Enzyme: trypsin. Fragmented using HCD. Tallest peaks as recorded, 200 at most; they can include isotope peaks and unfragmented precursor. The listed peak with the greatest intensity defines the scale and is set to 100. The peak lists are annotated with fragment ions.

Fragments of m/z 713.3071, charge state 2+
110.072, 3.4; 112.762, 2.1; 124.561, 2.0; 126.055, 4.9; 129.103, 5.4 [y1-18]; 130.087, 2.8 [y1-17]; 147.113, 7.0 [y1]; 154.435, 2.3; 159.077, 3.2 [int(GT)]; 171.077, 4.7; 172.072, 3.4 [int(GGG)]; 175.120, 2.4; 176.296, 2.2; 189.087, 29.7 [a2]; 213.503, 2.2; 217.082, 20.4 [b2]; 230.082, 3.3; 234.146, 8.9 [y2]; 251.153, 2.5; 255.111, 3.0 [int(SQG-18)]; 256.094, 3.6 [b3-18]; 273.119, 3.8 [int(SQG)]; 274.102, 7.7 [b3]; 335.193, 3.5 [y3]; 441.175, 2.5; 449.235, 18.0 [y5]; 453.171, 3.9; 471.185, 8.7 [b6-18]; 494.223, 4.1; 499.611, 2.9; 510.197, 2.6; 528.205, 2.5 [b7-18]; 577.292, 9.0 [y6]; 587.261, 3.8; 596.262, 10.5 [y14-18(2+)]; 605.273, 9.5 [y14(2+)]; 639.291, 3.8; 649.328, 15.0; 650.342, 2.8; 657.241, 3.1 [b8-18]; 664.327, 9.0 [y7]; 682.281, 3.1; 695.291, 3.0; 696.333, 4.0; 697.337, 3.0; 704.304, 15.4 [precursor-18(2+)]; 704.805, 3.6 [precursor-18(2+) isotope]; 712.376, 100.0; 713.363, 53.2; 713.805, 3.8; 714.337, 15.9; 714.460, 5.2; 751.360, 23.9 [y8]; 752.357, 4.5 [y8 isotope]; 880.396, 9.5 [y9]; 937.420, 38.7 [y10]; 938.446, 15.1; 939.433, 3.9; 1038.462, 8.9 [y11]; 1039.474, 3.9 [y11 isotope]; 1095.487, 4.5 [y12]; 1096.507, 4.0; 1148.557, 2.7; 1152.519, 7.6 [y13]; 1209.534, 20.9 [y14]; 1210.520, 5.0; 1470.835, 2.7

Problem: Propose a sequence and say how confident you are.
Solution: SEGGGTGESSQGGTSK
Chance of being right: 99%
Other candidates: n/a

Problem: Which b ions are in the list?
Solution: b2 and b3.

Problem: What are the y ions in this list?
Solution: y1, y2, y3, y5, y6, y7, y8, y9, y10, y11, y12, y13 and y14.

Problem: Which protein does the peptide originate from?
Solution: Speckle targeted PIP5K1A-regulated poly(A) polymerase (TUT1, Q9H6E5), residues 644 to 659.

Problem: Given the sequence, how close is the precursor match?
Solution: Error in ppm: -1.3 (calculated m/z 713.3080).